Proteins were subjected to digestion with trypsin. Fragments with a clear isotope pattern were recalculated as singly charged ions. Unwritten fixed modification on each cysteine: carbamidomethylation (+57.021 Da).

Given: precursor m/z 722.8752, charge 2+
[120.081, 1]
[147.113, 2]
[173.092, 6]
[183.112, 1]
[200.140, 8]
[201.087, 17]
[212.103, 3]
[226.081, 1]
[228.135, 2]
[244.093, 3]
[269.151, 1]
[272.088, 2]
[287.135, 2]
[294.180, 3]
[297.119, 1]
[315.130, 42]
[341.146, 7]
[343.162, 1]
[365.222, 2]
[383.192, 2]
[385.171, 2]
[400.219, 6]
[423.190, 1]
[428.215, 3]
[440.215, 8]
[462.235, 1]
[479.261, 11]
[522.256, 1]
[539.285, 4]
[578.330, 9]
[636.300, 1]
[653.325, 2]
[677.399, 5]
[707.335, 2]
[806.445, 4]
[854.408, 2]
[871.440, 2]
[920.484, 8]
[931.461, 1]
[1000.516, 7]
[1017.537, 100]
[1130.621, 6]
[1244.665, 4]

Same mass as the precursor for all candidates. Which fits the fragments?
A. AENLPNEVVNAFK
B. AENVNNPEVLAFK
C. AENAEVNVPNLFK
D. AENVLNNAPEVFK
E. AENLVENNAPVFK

Best fit: A

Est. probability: 99%
Explained peaks:
120.081: immonium F
147.113: y1
173.092: a2
200.140: NL-CO internal
201.087: b2
212.103: PN internal
226.081: EN-H2O internal
228.135: NL internal
244.093: EN internal
287.135: a3
294.180: y2
297.119: b3-H2O
315.130: b3
341.146: PNE internal
343.162: NEV internal
365.222: y3
400.219: a4
428.215: b4
440.215: PNEV internal
462.235: y4-NH3
479.261: y4
539.285: PNEVV internal
578.330: y5
653.325: PNEVVN internal
677.399: y6
806.445: y7
920.484: y8
1000.516: y9-NH3
1017.537: y9
1130.621: y10
1244.665: y11